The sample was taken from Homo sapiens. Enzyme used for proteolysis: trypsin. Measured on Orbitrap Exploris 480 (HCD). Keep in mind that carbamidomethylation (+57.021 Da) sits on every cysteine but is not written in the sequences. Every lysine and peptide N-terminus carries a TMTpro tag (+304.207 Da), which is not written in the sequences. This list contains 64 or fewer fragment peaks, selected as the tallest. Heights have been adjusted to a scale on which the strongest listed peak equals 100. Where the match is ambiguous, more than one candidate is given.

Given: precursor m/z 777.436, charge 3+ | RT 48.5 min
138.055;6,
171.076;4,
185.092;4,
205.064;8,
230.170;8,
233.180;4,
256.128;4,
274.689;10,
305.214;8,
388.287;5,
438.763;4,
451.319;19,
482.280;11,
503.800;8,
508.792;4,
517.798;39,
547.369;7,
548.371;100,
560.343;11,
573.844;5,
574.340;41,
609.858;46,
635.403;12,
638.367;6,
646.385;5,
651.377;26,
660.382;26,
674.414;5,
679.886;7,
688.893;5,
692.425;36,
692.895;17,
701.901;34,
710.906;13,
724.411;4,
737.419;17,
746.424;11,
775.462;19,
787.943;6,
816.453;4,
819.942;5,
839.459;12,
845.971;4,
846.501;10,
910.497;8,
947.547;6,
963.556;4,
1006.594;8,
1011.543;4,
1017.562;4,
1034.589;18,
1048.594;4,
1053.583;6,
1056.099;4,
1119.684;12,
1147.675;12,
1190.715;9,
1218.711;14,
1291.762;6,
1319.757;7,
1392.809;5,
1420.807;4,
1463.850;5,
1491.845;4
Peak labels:
185.092  SP internal
205.064  M(+15.99)G internal
274.689  y2^2
305.214  cleaved tag
438.763  b5^2
451.319  y1
482.280  b6^2
508.792  b7-H2O^2
517.798  b7^2
548.371  y2
574.340  b8^2
609.858  b9^2
635.403  y3
651.377  b10-H2O^2
660.382  b10^2
674.414  y4-H2O
692.425  y4
701.901  b11-H2O^2
710.906  b11^2
737.419  b12-H2O^2
746.424  b12^2
775.462  y5-CH4SO
819.942  b13^2
839.459  y5
846.501  y6-CH4SO
910.497  y6
947.547  y7-CH4SO
963.556  b6
1006.594  a7
1011.543  y7
1017.562  b7-NH3
1034.589  b7
1048.594  y8-CH4SO
1119.684  a8
1147.675  b8
1190.715  a9
1218.711  b9
1291.762  a10
1319.757  b10
1392.809  a11
1420.807  b11
1463.850  a12
1491.845  b12
Candidates, best first:
  RSQTVSAIATTAM(+15.99)GSPK 0.99
Modified residues: oxidation on M13 | Backbone bonds with an ion: 12 of 16 | From protein: Tenascin (TNC, P24821) | Taxon: Homo sapiens | Observed mass: 2329.286 Da